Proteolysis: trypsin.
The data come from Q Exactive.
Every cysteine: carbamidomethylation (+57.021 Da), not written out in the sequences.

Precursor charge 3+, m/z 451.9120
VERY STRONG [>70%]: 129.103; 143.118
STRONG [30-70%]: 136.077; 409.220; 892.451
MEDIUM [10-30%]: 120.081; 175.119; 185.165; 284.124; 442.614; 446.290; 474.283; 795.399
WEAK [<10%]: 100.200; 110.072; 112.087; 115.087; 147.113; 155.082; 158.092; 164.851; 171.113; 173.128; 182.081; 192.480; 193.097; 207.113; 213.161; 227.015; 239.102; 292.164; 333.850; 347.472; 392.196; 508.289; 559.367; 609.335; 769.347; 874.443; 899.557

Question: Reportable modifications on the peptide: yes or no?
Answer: No modifications to list.

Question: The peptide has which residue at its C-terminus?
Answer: Arginine (R).

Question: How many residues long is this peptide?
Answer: 12 residues in total.

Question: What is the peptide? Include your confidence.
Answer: GLYKPGETVSFR (99%)

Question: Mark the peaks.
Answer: 112.087 -> R-NH3 immonium, 120.081 -> F immonium, 136.077 -> Y immonium, 143.118 -> a2, 155.082 -> int. PG, 158.092 -> y1-NH3, 171.113 -> b2, 175.119 -> y1, 284.124 -> int. PGE, 292.164 -> int. YK, 392.196 -> y3-NH3, 409.220 -> y3, 508.289 -> y4, 609.335 -> y5, 795.399 -> y7, 874.443 -> y8-H2O, 892.451 -> y8